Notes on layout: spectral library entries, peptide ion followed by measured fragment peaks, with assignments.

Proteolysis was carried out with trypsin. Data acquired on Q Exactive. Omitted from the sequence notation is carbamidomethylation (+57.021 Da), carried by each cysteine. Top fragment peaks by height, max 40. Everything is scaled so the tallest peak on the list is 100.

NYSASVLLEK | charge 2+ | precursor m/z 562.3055
[107.0496,5] [110.0720,8] [120.0816,9]
[129.1026,32][y1-18] [130.0867,16][y1-17] [136.0762,100][Imm-Y]
[143.1183,5] [146.0607,28] [147.1134,21][y1]
[157.1337,5] [159.0773,7][int. SA] [187.1080,5][int. SV]
[188.0713,7] [191.0823,13] [199.1811,6][int. LL-28]
[201.1238,5] [205.0980,5] [227.1753,5][int. LL]
[228.0982,11][int. SAS-18] [233.0926,34] [240.1346,11]
[246.1094,6][int. SAS] [250.1191,80][a2] [258.1448,23][y2-18]
[261.0875,17][b2-17] [276.1555,14][y2] [278.1148,13][b2]
[300.1934,10][int. SVL] [327.1674,19] [345.1768,9][int. SASV]
[347.1351,5][b3-18] [389.2399,16][y3] [399.1279,6]
[440.2506,9] [458.2605,7] [502.3251,14][y4]
[601.3932,4][y5] [688.4275,9][y6] [759.4562,7][y7]
[846.4990,22][y8]
Confidence: 99%